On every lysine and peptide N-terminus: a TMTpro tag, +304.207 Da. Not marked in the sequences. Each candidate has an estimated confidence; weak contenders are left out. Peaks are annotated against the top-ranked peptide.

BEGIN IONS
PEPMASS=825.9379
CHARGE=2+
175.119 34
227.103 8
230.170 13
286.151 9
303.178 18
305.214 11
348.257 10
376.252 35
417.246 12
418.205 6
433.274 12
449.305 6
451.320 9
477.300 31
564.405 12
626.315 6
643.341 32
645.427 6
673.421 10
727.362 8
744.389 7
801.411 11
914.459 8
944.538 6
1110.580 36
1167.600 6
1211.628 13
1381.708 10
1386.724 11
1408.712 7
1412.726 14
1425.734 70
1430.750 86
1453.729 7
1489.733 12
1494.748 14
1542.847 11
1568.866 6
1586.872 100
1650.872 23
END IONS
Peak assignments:
1110.580  y10-64
376.252  b1
175.119  y1
643.341  y5
477.300  b2
1650.872  prec
1211.628  y11-64
417.246  y3
305.214  tag ion
673.421  b4
348.257  a1
286.151  y2-18
727.362  y6-17
914.459  y8-64
744.389  y6
944.538  b7-64
626.315  y5-17
449.305  a2
645.427  a4
Call: ATPVSM[Oxidation]TPEIER
Match probability: 99%
Modifications: oxidation on M6
Calculated mass: 1649.8619 Da
Bonds covered: 7 of 11
Source protein: Nebulette (NEBL, O76041)
Measured neutral mass: 1649.861 Da

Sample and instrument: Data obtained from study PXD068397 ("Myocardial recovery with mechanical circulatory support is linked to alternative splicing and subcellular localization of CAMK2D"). Biological source: Homo sapiens. Proteolytic enzyme: trypsin. Measurements were performed with Q Exactive HF-X as the instrument. Multiply charged fragments may be listed at their singly charged m/z, since the data were charge-deconvoluted.